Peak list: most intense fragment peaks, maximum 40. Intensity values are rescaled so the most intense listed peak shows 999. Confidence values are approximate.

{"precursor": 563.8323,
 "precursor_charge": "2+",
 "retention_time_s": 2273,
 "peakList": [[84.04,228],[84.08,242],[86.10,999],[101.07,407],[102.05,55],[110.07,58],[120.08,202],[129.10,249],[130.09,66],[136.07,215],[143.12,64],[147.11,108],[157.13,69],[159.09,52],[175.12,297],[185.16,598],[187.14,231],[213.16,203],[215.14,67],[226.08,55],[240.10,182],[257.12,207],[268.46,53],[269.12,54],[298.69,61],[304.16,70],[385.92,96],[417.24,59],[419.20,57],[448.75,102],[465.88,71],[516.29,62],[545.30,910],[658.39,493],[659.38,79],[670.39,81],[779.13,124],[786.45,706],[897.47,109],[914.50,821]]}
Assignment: IVQQIGALER
Chance of being right: 0.99
Monoisotopic mass: 1125.6506 Da
Precursor mass error: -0.5 ppm
Intensity explained: 71%
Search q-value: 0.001
Source protein: Uncharacterized protein (GSPATT00033880001, A0C0T7)
Species: Paramecium tetraurelia
Measured neutral mass: 1125.650 Da
Stretches of unproven order: I1-V2, G6-A7
Peak labels: [(84.04, "Imm-E-H2O"), (86.10, "Imm-L/I"), (101.07, "Imm-Q"), (102.05, "Imm-E"), (175.12, "y1+"), (185.16, "a2+"), (213.16, "b2+"), (257.12, "int QQ"), (304.16, "y2+"), (417.24, "y3+"), (448.75, "y8-H2O++"), (545.30, "y5+"), (658.39, "y6+"), (786.45, "y7+"), (897.47, "y8-NH3+"), (914.50, "y8+")]

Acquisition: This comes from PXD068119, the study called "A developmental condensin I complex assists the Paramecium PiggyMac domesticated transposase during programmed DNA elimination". Source species: Paramecium tetraurelia. Proteins were cut into peptides with trypsin. Analysis was carried out on timsTOF Pro 2.